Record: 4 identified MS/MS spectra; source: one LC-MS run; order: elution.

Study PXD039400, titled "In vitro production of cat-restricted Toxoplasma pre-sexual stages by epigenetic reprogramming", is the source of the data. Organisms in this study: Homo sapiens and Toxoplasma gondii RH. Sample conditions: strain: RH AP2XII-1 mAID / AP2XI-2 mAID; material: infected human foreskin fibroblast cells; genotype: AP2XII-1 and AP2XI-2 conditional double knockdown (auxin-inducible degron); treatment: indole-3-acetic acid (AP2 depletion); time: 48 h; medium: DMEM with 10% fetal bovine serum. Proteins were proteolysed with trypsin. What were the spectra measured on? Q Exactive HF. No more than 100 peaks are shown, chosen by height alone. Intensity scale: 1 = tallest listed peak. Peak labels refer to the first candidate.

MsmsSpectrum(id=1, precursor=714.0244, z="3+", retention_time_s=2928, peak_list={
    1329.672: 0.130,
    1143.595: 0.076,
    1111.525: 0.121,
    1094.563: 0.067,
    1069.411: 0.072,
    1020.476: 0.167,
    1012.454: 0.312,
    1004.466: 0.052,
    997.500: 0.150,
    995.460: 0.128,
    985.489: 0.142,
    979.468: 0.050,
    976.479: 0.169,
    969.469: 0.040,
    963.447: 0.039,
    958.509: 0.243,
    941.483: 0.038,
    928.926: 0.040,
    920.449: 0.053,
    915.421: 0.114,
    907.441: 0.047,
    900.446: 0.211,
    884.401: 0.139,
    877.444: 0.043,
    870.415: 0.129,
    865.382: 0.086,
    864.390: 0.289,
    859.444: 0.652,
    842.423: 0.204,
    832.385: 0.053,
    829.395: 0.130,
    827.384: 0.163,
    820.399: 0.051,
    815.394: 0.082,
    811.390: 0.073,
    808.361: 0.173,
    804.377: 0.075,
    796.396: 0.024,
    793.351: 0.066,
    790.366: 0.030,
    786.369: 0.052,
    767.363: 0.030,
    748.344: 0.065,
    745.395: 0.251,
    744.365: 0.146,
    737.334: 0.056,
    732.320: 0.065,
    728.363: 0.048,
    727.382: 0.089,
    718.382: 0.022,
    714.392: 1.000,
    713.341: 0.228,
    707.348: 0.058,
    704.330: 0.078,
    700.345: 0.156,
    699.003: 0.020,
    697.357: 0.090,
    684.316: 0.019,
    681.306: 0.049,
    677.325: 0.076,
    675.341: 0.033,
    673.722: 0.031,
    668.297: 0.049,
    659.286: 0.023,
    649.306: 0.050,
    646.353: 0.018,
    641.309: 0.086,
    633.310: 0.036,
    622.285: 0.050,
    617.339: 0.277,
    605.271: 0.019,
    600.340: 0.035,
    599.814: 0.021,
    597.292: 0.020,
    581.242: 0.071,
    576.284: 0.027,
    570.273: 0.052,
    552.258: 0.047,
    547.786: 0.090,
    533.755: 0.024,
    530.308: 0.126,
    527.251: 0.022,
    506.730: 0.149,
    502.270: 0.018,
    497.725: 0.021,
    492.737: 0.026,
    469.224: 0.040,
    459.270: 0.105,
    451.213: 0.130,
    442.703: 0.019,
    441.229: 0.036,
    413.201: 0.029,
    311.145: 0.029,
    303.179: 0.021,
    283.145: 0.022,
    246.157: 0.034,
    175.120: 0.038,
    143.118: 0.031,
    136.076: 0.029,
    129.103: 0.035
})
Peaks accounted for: 175.120 y(1) | 303.179 y(2) | 459.270 y(4) | 530.308 y(5) | 617.339 y(6) | 745.395 y(7) | 859.444 y(8) | 958.509 y(9) | 1143.595 y(11) | 1329.672 y(13) | 985.489 y(19)(2+) | 502.270 b(5) | 727.382 y(7)-H2O | 728.363 y(7)-NH3 | 842.423 y(8)-NH3 | 941.483 y(9)-NH3 | 811.390 y(16)-NH3(2+) | 976.479 y(19)-H2O(2+) | 979.468 b(10)-H2O | 143.118 a(2) | 469.224 int(PAYH) | 570.273 int(PAYHT) | 641.309 int(PAYHTA) | 136.076 Y immonium
Rank 1: AVPAYHTAGEGQVNQSAGVQR (0.99)
Formula: C90H142N30O31; Mass error: +2.6 ppm; Backbone bonds with an ion: 12 of 20; Taxon: Toxoplasma gondii; Neutral mass: 2139.051 Da

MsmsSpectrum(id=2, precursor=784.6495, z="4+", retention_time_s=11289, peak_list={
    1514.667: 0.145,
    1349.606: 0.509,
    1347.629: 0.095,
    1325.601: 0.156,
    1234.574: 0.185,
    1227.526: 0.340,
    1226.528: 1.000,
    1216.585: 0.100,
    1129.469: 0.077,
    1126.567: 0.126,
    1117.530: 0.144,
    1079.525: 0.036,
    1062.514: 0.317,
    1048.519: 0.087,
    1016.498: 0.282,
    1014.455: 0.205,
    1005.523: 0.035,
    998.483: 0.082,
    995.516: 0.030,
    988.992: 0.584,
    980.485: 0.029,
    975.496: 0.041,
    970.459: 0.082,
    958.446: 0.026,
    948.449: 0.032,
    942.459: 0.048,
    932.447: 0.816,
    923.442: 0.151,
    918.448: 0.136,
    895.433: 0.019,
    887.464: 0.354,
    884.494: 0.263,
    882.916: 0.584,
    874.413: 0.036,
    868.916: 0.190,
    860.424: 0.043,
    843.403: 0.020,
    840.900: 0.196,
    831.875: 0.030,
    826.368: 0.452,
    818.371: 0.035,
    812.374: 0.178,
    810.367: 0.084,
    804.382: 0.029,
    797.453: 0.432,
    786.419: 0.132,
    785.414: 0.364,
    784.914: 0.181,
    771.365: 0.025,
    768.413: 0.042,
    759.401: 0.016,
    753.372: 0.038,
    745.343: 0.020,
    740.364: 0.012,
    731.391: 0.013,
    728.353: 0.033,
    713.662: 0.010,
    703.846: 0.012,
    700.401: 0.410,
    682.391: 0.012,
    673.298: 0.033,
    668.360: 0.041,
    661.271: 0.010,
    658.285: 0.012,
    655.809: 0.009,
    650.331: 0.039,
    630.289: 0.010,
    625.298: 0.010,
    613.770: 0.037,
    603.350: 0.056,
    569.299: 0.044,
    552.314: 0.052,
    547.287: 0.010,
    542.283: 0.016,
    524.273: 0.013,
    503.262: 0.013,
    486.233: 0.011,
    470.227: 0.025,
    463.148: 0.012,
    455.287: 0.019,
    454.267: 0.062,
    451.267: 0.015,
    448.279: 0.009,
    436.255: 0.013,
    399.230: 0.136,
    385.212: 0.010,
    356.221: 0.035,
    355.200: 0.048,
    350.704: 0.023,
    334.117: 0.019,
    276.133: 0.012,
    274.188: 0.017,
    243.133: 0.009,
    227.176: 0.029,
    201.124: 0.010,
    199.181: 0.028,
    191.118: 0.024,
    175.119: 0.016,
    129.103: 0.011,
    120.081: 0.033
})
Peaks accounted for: 175.119 y(1) | 274.188 y(2) | 603.350 y(5) | 700.401 y(6) | 350.704 y(6)(2+) | 797.453 y(7) | 399.230 y(7)(2+) | 884.494 y(8) | 630.289 b(6) | 1514.667 b(14) | 826.368 b(15)(2+) | 882.916 b(16)(2+) | 932.447 b(17)(2+) | 988.992 b(18)(2+) | 1062.514 b(19)(2+) | 1126.567 b(20)(2+) | 682.391 y(6)-H2O | 995.516 y(9)-NH3 | 874.413 b(16)-NH3(2+) | 923.442 b(17)-H2O(2+) | 980.485 b(18)-NH3(2+) | 1117.530 b(20)-H2O(2+) | 201.124 int(SL) | 243.133 int(LE) | 276.133 int(FQ) | 486.233 int(VDDR) | 524.273 int(PPSLE) | 120.081 F immonium
Rank 1: SGVDDRPLTSQQDDHLVLFQSPPSLEVR (0.90)
Formula: C135H215N39O47; Mass error: +1.8 ppm; Backbone bonds with an ion: 13 of 27; Taxon: Toxoplasma gondii; Neutral mass: 3134.569 Da
Probable second peptide in the scan: ILEVVDPEKVPDGFC(+57.02)FQEAR, charge 3, m/z 783.39; its peaks: 227.176 b(2) | 356.221 b(3) | 455.287 b(4) | 503.262 y(4) | 650.331 y(5) | 1014.455 y(8) | 1129.469 y(9) | 1226.528 y(10) | 1325.601 y(11)

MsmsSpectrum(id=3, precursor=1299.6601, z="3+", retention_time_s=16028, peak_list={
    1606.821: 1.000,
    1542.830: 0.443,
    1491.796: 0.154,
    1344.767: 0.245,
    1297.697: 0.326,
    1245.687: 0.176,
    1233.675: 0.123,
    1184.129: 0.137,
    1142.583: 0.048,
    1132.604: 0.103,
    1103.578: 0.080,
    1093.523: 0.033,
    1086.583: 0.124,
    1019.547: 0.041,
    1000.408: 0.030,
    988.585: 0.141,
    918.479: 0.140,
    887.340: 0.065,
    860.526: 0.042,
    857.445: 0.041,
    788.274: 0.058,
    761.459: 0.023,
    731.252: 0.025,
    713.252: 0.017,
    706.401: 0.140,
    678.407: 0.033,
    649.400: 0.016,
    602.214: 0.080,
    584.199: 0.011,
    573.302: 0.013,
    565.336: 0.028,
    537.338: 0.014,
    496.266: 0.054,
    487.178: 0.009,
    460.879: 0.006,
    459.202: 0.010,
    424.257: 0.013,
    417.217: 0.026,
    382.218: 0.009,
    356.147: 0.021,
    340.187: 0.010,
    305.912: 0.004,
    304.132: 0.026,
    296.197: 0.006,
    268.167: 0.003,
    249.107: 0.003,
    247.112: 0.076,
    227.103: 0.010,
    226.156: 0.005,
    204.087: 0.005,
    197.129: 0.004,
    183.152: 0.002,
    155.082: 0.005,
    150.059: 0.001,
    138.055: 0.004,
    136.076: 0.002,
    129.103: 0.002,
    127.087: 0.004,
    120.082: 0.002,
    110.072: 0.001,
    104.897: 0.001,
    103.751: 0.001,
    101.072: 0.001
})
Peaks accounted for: 150.059 y(1) | 247.112 y(2) | 304.132 y(3) | 417.217 y(4) | 573.302 y(6) | 382.218 b(4) | 496.266 b(5) | 706.401 b(7) | 918.479 b(9) | 1132.604 b(11) | 1245.687 b(12) | 1344.767 b(13) | 1491.796 b(14) | 1606.821 b(15) | 1184.129 b(22)(2+) | 1233.675 b(23)(2+) | 1297.697 b(24)(2+) | 1542.830 b(15)-CH4SO | 678.407 a(7) | 127.087 int(GP-CO) | 155.082 int(GP) | 197.129 int(PV) | 226.156 int(PK) | 227.103 int(PE) | 268.167 int(LGP) | 296.197 int(PVV) | 340.187 int(PEI) | 356.147 int(PEE) | 424.257 int(PVVQ) | 565.336 int(PKPEI) | 602.214 int(PEEMD) | 731.252 int(PEEMDE) | 101.072 Q immonium
Rank 1: RGPANPLPDTIIVM(+15.99)DPKPEIPVVQPEEMDEGVLGPM (0.90)
Formula: C171H278N42O55S3; Mass error: +4.5 ppm; Backbone bonds with an ion: 17 of 35; Neutral mass: 3895.958 Da

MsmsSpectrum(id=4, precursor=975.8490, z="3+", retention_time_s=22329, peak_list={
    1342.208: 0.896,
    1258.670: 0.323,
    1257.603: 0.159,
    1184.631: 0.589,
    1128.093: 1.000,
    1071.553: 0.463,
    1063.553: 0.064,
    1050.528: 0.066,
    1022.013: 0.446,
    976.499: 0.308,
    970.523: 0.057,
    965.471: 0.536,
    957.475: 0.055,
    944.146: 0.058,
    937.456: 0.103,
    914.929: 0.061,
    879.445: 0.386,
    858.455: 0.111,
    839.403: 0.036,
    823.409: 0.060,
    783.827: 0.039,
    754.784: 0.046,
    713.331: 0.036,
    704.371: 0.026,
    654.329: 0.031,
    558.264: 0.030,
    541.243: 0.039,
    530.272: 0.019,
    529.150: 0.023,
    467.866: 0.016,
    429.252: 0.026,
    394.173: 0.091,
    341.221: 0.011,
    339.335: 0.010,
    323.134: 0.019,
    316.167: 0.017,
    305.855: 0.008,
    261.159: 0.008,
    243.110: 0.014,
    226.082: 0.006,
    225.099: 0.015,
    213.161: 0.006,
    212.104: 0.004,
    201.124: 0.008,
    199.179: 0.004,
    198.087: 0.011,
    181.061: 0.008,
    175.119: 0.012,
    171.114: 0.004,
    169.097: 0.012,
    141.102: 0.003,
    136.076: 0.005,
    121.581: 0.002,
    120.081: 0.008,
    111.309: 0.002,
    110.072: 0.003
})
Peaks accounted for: 175.119 y(1) | 858.455 y(7) | 879.445 y(15)(2+) | 965.471 y(17)(2+) | 1022.013 y(18)(2+) | 1071.553 y(19)(2+) | 1128.093 y(20)(2+) | 1184.631 y(21)(2+) | 1342.208 y(24)(2+) | 243.110 b(2) | 558.264 b(5) | 225.099 b(2)-H2O | 226.082 b(2)-NH3 | 323.134 b(3)-NH3 | 394.173 b(4)-NH3 | 541.243 b(5)-NH3 | 654.329 b(6)-NH3 | 530.272 a(5) | 141.102 int(PA-CO) | 169.097 int(PA) | 171.114 int(LG) | 212.104 int(NP) | 213.161 int(IV) | 261.159 int(FI) | 316.167 int(PAF) | 429.252 int(PAFI) | 120.081 F immonium
Rank 1: QNPAFIIVLGDLVQAFPEDEGNRLNR (0.90)
Formula: C130H205N37O40; Mass error: +3.7 ppm; Backbone bonds with an ion: 9 of 25; Neutral mass: 2924.525 Da